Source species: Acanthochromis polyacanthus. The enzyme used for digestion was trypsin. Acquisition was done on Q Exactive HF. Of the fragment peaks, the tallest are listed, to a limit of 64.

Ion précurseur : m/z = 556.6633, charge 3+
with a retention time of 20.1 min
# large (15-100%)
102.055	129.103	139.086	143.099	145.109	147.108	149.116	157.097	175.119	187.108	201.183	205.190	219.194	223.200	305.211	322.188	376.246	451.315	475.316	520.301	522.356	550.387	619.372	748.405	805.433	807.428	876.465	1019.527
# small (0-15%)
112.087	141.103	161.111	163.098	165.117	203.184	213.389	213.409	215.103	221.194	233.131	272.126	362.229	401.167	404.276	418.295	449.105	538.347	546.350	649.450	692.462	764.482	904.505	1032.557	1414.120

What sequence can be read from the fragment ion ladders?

Converting the precursor at m/z 556.6633 (3+) to neutral mass gives 1666.968 Da.

Beginning at water plus a proton (19.018), read the y ions from the C-terminus:
y1 451.315: +432.297 = K(+304.21)
y2 550.387: +99.072 = V
y3 649.450: +99.063 = V
y4 764.482: +115.032 = D
Step from the last y ion to MH+: 903.49 = a stretch that the mass alone does not identify

b ions, from the N-terminus, starting at a proton (1.007):
b1 376.246: +375.239 = A with the terminal +304.21
b3 520.301: +144.055 = a gap that may be G + S (this step gives no order)
b4 619.372: +99.071 = V
b5 748.405: +129.033 = E
b6 805.433: +57.028 = G
b7 904.505: +99.072 = V
b8 1019.527: +115.022 = D
Gap between the last b ion and the whole peptide (MH+, less water): 630.44 = a stretch that the mass alone does not identify

From these steps alone: (+304.21)-A<gap 144.055>VEGVDVVK(+304.21).

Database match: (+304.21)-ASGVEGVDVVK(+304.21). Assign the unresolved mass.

SG weighs 144.053, for the gap of 144.055.
Total: 1666.972 Da calculated, 1666.968 Da from the precursor.

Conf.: almost certain, 99%
Assignments: 102.06 (immonium E), 305.21 (whole tag), 376.25 (b1), 401.17 (EGVD internal), 451.32 (y1), 520.30 (b3), 550.39 (y2), 619.37 (b4), 649.45 (y3), 748.41 (b5), 764.48 (y4), 805.43 (b6), 904.51 (b7), 1019.53 (b8)